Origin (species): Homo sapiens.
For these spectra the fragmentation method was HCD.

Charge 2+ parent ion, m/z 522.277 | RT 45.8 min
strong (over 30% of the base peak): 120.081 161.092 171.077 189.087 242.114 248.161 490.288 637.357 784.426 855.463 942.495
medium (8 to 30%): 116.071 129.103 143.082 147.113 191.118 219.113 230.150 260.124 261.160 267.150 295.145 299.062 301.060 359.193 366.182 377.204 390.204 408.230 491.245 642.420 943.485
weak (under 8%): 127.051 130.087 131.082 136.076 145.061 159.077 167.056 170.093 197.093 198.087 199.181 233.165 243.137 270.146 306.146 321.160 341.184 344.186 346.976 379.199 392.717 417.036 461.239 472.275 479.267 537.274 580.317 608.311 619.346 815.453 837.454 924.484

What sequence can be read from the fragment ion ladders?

With m/z 522.277 and charge 2+, the precursor has a neutral mass of 1042.539 Da.

Start at 19.018 (water plus a proton) and follow the y series from the C-terminus:
y1 147.113: +128.095 = K
y2 248.161: +101.048 = T
y3 377.204: +129.043 = E
y4 490.288: +113.084 = L/I
y5 637.357: +147.069 = F
y6 784.426: +147.069 = F
y7 855.463: +71.037 = A
y8 942.495: +87.032 = S
From the last y ion to the intact peptide (MH+): 101.05 = T

b ladder (N-terminus first), start = proton (1.007):
b2 189.087: +188.080 = a gap, perhaps G + M, or S + T
b3 260.124: +71.037 = A

The peptide TSAFFLETK is the match, with a theoretical mass of 1042.534 Da. The mass differences alone cannot distinguish L from I.

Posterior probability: 0.99
Fragment ions: 855.463 (y7) | 784.426 (y6) | 637.357 (y5) | 161.092 (a2) | 171.077 (b2-18) | 242.114 (b3-18) | 248.161 (y2) | 189.087 (b2) | 490.288 (y4) | 120.081 (imm F) | 942.495 (y8) | 359.193 (y3-18) | 377.204 (y3) | 366.182 (int AFF) | 191.118 (int AF-28) | 408.230 (int FFL) | 295.145 (int FF) | 260.124 (b3) | 219.113 (int AF) | 147.113 (y1) | 129.103 (y1-18) | 267.150 (int FF-28) | 230.150 (y2-18) | 261.160 (int FL) | 390.204 (int FLE) | 233.165 (int FL-28) | 131.082 (int SA-28) | 479.267 (int AFFL) | 537.274 (int FFLE) | 924.484 (y8-18) | 159.077 (int SA) | 837.454 (y7-18) | 130.087 (y1-17) | 392.717 (y6^2) | 306.146 (int SAF) | 619.346 (y5-18) | 472.275 (y4-18)